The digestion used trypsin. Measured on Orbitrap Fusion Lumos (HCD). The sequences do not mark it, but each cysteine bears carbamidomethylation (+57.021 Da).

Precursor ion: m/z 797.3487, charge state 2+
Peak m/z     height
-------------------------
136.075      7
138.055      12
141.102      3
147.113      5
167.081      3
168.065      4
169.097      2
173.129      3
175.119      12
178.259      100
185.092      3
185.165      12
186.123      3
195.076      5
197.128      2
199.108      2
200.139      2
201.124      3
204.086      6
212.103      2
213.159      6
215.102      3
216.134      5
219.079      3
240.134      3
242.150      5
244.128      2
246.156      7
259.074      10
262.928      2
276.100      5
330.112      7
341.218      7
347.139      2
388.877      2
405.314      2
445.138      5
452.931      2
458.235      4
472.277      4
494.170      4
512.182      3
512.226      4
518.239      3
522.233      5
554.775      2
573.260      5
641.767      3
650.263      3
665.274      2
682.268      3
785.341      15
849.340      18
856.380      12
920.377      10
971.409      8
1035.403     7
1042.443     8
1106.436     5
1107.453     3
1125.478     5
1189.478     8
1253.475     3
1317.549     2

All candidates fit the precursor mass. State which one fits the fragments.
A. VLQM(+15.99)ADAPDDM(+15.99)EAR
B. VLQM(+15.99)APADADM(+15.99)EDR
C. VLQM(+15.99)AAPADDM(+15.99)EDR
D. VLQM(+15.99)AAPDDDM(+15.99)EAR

Answer: A

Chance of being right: 99%
Peaks accounted for:
y7 849.340
y7-CH4SO 785.341
y8-CH4SO 856.380
a2 185.165
y1 175.119
y8 920.377
y9-CH4SO 971.409
y11-CH4SO 1189.478
y10-CH4SO 1042.443
b3 341.218
y9 1035.403
y2 246.156
b2 213.159
y5-CH4SO 573.260
y10 1106.436
y4 522.233
y4-CH4SO 458.235
y12-H2O^2 682.268
y11 1253.475
internal-QM(+15.99)A 347.139